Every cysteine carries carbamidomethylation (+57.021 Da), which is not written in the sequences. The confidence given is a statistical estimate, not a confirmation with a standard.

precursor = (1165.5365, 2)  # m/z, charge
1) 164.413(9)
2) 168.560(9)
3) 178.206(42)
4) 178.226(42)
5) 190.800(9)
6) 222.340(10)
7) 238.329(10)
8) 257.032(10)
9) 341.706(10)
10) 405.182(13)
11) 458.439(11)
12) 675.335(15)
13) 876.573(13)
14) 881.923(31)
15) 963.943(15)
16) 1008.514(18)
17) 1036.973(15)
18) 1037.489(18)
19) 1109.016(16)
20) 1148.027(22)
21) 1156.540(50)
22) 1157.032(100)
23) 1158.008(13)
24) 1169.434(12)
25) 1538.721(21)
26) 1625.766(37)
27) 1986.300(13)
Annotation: {"405.182": "b3", "675.335": "y6", "881.923": "y14^2", "1008.514": "y9", "1036.973": "y16^2", "1156.540": "precursor-H2O^2", "1157.032": "precursor-NH3^2", "1538.721": "y12", "1625.766": "y13"}
Putative IDs:
- EQFYHSCK(+114.04)QYGITGENVR [fairly high]
Formula: C100H148N30O33S
Calculated mass: 2329.0546 Da
Precursor mass error: +1.7 ppm
Share of listed intensity explained: 51%
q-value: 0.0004
Measured neutral mass: 2329.058 Da

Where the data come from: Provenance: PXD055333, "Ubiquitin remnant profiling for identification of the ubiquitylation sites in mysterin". The sample was obtained from Homo sapiens. Sample conditions: strain: HEK293T; material: cells; genotype: mysterin ATPase mutant (K2426A/K2775A) overexpression; extract: K-ε-GG ubiquitin remnant peptide enrichment. Digestion: trypsin. Fragmentation was carried out by HCD, with Orbitrap Fusion Lumos as the instrument.